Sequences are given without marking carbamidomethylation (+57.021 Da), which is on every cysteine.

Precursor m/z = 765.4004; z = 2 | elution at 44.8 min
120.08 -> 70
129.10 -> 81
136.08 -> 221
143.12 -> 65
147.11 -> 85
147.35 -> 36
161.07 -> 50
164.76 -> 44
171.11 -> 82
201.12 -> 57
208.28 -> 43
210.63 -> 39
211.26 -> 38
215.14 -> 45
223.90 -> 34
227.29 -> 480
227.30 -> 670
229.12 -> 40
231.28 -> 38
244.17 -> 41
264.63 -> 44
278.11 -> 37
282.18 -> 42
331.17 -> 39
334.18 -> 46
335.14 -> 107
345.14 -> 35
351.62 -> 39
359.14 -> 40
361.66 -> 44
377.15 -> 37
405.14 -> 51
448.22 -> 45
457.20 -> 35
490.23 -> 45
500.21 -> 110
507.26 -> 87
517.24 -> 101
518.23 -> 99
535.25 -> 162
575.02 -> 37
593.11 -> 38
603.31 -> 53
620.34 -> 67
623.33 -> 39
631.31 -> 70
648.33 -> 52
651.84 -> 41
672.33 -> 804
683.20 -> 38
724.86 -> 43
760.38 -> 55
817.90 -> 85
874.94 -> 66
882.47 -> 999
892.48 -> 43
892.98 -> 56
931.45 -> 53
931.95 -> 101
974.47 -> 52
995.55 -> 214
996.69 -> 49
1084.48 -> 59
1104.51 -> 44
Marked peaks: 147.11 = y1 | 672.33 = y6 | 882.47 = y8 | 995.55 = y9 | 201.12 = b2 | 535.25 = b5 | 648.33 = b6 | 129.10 = y1-18 | 517.24 = b5-18 | 518.23 = b5-17 | 631.31 = b6-17 | 507.26 = a5 | 620.34 = a6 | 334.18 = GYI internal | 335.14 = NGY internal | 448.22 = NGYI internal | 136.08 = immonium Y
Top candidate: LSNGYIPIPGQQDK
Chance of being right: 80%
Measured neutral mass: 1528.786 Da

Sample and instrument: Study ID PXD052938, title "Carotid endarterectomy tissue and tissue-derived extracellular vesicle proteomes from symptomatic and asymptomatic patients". Organism: Homo sapiens. Cleavage enzyme: trypsin. The instrument was Orbitrap Exploris 480, and the fragmentation method was HCD.